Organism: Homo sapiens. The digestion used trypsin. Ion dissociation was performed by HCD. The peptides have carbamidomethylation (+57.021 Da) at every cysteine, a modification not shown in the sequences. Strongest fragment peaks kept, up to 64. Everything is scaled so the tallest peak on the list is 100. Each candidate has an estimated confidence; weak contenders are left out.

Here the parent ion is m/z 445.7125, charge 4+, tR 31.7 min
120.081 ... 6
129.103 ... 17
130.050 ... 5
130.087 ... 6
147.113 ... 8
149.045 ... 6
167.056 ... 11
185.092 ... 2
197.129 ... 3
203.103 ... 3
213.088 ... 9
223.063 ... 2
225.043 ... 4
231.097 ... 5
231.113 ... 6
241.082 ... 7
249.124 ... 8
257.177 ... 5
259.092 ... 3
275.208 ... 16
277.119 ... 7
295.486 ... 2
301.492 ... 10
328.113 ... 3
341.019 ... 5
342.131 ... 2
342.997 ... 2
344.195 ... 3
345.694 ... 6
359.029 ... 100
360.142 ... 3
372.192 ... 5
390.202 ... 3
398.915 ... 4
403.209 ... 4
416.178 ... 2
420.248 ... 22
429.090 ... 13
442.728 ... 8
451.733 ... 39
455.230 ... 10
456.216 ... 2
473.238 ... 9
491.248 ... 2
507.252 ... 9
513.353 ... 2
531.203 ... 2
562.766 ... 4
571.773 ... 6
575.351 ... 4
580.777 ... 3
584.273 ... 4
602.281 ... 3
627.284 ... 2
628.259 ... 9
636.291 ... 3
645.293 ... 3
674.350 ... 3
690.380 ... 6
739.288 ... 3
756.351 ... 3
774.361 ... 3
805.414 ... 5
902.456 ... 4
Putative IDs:
- EFLTEEEPDDKGDKK (almost certain)
Molecular formula: C76H118N18O31 | Precursor error: -0.1 ppm | Protein: Cyclin-dependent kinase 8 (CDK8, P49336) | Protein positions: 357-371 | Residues whose order the peaks leave open: E1-F2, K11-D13
Fragment assignments: y(1) at 147.113, y(2) at 275.208, y(5) at 575.351, y(6) at 690.380, y(6)++ at 345.694, y(7) at 805.414, y(7)++ at 403.209, y(8) at 902.456, y(8)++ at 451.733, y(8)+++ at 301.492, y(10)++ at 580.777, y(11)++ at 645.293, b(2) at 277.119, b(3) at 390.202, b(4) at 491.248, y(1)-H2O at 129.103, y(1)-NH3 at 130.087, y(8)-H2O++ at 442.728, y(9)-H2O++ at 507.252, y(10)-H2O++ at 571.773, y(11)-H2O++ at 636.291, b(3)-H2O at 372.192, b(4)-H2O at 473.238, b(5)-H2O at 602.281, a(2) at 249.124, int PDD at 328.113, int EPD at 342.131, int TEE at 360.142, int DDKG at 416.178, int PDDKGD at 628.259, imm F at 120.081